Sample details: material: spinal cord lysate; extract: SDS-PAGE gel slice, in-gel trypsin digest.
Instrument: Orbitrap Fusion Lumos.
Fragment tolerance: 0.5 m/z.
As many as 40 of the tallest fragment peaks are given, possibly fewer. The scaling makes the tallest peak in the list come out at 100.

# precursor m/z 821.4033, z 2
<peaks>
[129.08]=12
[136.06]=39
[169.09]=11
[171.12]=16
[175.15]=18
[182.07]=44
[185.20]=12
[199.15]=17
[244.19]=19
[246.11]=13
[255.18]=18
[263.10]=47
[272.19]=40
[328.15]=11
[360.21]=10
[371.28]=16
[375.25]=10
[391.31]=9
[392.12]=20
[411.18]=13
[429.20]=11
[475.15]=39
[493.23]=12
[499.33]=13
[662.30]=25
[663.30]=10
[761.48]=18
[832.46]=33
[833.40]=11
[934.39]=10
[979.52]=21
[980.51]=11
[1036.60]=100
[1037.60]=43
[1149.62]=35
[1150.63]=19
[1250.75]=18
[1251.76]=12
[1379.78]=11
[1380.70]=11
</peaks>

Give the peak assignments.
136.06 Y immonium, 175.15 y1, 246.11 b2-17, 255.18 y2-17, 263.10 b2, 272.19 y2, 371.28 y3, 392.12 b3, 475.15 b4-18, 493.23 b4, 499.33 y4, 662.30 y5, 663.30 b6, 761.48 y6, 832.46 y7, 833.40 y7 M+1, 979.52 y8, 980.51 b9, 1036.60 y9, 1037.60 y9 M+1, 1149.62 y10, 1150.63 y10 M+1, 1250.75 y11, 1251.76 y11 M+1, 1379.78 y12, 1380.70 y12 M+1

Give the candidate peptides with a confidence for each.
DM(ox)ETIGFAVYQVPR
Confidence: 99%
Lower-ranked matches: nothing close

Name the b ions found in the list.
b2, b3, b4, b6 and b9.

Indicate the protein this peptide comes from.
Calpain-1 catalytic subunit (Capn1, O35350), residues 437 to 450.